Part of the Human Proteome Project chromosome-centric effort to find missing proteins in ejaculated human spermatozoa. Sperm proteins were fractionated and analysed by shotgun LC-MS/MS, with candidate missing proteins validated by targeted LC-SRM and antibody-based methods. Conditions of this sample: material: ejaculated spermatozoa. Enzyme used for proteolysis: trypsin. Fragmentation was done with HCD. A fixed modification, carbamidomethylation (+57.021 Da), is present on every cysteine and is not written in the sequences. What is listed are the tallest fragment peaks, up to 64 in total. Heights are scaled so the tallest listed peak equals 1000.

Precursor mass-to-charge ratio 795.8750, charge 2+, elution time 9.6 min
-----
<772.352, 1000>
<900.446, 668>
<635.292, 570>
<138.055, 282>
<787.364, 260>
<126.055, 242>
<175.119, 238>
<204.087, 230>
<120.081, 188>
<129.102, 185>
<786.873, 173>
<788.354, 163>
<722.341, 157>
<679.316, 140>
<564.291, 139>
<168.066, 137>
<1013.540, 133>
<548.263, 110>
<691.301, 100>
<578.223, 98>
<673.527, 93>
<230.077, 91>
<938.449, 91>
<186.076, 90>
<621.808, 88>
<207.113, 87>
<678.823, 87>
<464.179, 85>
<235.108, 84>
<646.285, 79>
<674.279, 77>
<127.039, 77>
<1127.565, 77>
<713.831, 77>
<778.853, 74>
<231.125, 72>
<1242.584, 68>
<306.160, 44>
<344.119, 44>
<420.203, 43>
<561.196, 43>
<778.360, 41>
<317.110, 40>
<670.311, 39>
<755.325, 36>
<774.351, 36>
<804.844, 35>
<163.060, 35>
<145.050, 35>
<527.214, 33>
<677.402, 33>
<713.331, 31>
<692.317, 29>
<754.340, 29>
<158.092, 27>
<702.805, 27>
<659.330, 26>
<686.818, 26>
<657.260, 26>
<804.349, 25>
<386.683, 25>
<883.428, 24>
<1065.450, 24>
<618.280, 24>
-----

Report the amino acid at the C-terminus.
R (arginine).

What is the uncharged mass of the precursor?
1589.735 Da, the result of (m/z minus 1.00728) times 2.

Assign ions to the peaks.
175.119 = y1, 306.160 = y2, 420.203 = y3, 548.263 = y4, 635.292 = y5, 772.352 = y6, 386.683 = y6^2, 900.446 = y7, 1013.540 = y8, 1127.565 = y9, 564.291 = y9^2, 1242.584 = y10, 621.808 = y10^2, 678.823 = y11^2, 722.341 = y12^2, 235.108 = b2, 464.179 = b4, 578.223 = b5, 691.301 = b6, 158.092 = y1-NH3, 754.340 = y6-H2O, 755.325 = y6-NH3, 883.428 = y7-NH3, 670.311 = y11-NH3^2, 713.331 = y12-H2O^2, 713.831 = y12-NH3^2, 561.196 = b5-NH3, 674.279 = b6-NH3, 938.449 = b8-H2O, 207.113 = a2, 786.873 = prec-H2O^2, 787.364 = prec-NH3^2, 230.077 = internal ND, 317.110 = internal SND, 344.119 = internal NDN, 120.081 = imm F

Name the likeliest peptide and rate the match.
FSNDNIKHSQNMR [very strong, 99%]